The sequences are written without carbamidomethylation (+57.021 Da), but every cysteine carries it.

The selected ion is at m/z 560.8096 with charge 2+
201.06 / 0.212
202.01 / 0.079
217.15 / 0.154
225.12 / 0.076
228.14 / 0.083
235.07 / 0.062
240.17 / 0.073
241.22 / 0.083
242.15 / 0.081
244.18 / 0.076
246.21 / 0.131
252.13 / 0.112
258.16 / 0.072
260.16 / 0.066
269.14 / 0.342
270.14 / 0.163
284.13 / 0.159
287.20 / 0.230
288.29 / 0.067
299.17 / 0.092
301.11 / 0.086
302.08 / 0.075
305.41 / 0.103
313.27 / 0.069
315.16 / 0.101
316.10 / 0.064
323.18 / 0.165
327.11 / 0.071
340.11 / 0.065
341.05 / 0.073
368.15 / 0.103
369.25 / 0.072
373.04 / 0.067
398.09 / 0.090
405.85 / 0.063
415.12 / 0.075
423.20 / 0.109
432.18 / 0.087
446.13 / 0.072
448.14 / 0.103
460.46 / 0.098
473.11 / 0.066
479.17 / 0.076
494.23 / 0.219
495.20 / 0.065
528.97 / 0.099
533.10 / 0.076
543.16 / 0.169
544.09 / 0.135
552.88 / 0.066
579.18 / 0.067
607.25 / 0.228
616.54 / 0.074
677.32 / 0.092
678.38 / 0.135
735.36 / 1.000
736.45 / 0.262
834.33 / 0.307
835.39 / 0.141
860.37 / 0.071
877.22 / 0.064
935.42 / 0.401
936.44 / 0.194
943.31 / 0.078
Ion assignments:
423.20,y3 +TFR
494.23,y4 +A
607.25,y5 +I
678.38,y6 +A
735.36,y7 +G
834.33,y8 +V
935.42,y9 +T
287.20,b3 +GQT
269.14,b3-18
368.15,b4-18
495.20,y4 13C
736.45,y7 13C
835.39,y8 13C
936.44,y9 13C
Assignment: GQTVGAIATFR 99%
Mods: none
Elemental formula: C49H81N15O15
Calculated monoisotopic mass: 1119.6037 Da
Precursor mass error: +0.9 ppm
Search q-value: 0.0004
Protein: Sensor histidine kinase MalK (malK, O05250)
Residues: 301-311
Protein's organism: Bacillus subtilis

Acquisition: The sample originates from Bacillus subtilis subsp. subtilis NCIB 3610 = ATCC 6051 = DSM 10. Recorded for this sample: strain: NCIB 3610; material: pellicle biofilm cells; time: 28 h. The proteins underwent trypsin digestion. Precursor fragmentation: HCD. MS2 resolution: low (0.5 m/z tolerance).